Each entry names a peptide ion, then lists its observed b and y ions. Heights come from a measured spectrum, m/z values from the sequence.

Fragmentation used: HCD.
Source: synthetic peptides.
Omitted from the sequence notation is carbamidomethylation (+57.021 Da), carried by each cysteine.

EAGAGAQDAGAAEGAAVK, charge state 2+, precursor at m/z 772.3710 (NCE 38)
147.113 43 y1
201.087 32 b2
246.181 38 y2
258.108 85 b3
317.218 48 y3
329.146 45 b4
386.167 36 b5
388.255 30 y4
445.277 100 y5
457.204 32 b6
574.320 51 y6
585.263 7 b7
645.357 62 y7
700.290 5 b8
716.394 25 y8
771.327 9 b9
773.415 86 y9
828.348 3 b10
844.452 62 y10
899.385 5 b11
959.479 62 y11
970.422 4 b12
1087.538 22 y12
1158.575 10 y13
1215.596 21 y14
1286.634 2 y15
1343.655 2 y16

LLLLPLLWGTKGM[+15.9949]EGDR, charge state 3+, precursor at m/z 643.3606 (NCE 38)
175.119 14 y1
227.175 100 b2
340.259 25 b3
347.167 8 y3
483.719 4 y9++
576.759 9 y10++
633.301 16 y11++
680.267 8 y6
689.843 7 y12++
738.369 35 y13++
808.362 5 y7
909.409 7 y8
966.431 25 y9
1152.510 17 y10
1265.594 7 y11
1475.731 4 y13

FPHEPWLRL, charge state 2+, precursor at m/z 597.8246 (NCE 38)
132.102 1 y1
245.128 3 b2
288.203 4 y2
342.713 1 y5++
382.187 6 b3
401.287 3 y3
475.764 8 y7++
511.230 2 b4
524.290 3 y8++
532.277 1 b8++
587.366 4 y4
684.419 100 y5
813.462 28 y6
950.521 22 y7
1047.573 3 y8

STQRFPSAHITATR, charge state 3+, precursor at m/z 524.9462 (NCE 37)
175.119 23 y1
189.087 3 b2
276.167 3 y2
310.661 2 b5++
347.204 12 y3
349.701 24 y6++
448.251 100 y4
473.247 15 b4
477.262 3 y9++
506.752 21 b9++
561.336 91 y5
620.315 19 b5
628.847 2 y11++
692.876 7 y12++
698.394 15 y6
717.368 3 b6
743.400 4 y13++
769.432 3 y7
804.400 17 b7
856.464 3 y8
875.437 80 b8
953.516 7 y9
1012.496 11 b9

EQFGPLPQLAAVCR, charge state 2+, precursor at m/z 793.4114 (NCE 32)
175.119 3 y1
258.108 14 b2
335.150 5 y2
405.177 1 b3
434.218 4 y3
457.747 21 y8++
462.198 1 b4
505.255 7 y4
514.289 1 y9++
559.251 1 b5
562.816 2 y10++
576.292 10 y5
591.327 1 y11++
664.861 1 y12++
672.335 1 b6
689.376 9 y6
817.435 5 y7
897.446 3 b8
914.488 100 y8
1010.531 1 b9
1027.572 4 y9
1124.625 26 y10
1181.646 28 y11
1328.714 17 y12

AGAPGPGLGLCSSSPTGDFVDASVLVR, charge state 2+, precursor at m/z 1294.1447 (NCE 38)
129.066 3 b2
175.119 32 y1
200.103 3 b3
274.187 8 y2
297.156 3 b4
354.177 4 b5
387.271 14 y3
508.251 4 b7
573.372 12 y5
621.336 7 b8
644.409 100 y6
759.436 23 y7
858.504 8 y8
1005.573 47 y9
1117.560 3 y22++
1120.600 5 y10
1177.621 11 y11
1194.597 7 y24++
1278.669 4 y12
1375.722 43 y13
1462.754 15 y14
1549.786 17 y15
1636.818 15 y16
1796.848 8 y17
1966.954 7 y19

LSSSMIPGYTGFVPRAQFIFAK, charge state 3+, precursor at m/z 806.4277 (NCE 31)
147.113 6 y1
183.113 2 y3++
201.123 6 b2
218.150 6 y2
288.155 1 b3
313.189 1 y5++
365.218 9 y3
375.187 1 b4
478.302 1 y4
506.228 8 b5
619.312 2 b6
625.371 1 y5
690.893 2 y12++
741.417 3 y13++
797.408 1 b15++
822.948 2 y14++
851.459 6 y15++
899.986 100 y16++
956.528 11 y17++
1022.048 2 y18++
1065.564 2 y19++
1077.620 8 y9
1109.080 2 y20++
1152.596 1 y21++
1176.689 2 y10
1323.757 1 y11
1380.779 3 y12
1481.826 2 y13
1701.911 1 y15
1798.964 2 y16

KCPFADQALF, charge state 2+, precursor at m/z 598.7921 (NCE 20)
166.086 44 y1
279.170 34 y2
289.133 11 b2
350.207 3 y3
360.163 1 b6++
424.192 16 b7++
459.711 95 b8++
478.266 2 y4
516.253 72 b9++
533.254 5 b4
593.293 3 y5
604.291 7 b5
664.330 2 y6
719.318 4 b6
811.398 1 y7
847.377 13 b7
908.451 10 y8
918.414 100 b8
1031.498 40 b9

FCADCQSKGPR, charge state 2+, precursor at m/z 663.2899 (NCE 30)
175.119 5 y1
272.172 10 y2
308.106 44 b2
329.193 36 y3
379.143 10 b3
416.708 5 y7++
457.288 3 y4
474.222 3 y8++
494.170 11 b4
509.740 21 y9++
544.320 20 y5
589.756 72 y10++
672.379 9 y6
832.409 33 y7
947.436 37 y8
1018.473 100 y9
1178.504 4 y10

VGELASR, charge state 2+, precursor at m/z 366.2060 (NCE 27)
157.097 17 b2
175.119 6 y1
223.640 1 y4++
262.151 6 y2
286.140 8 b3
333.188 22 y3
399.224 1 b4
446.272 29 y4
575.315 28 y5
632.336 100 y6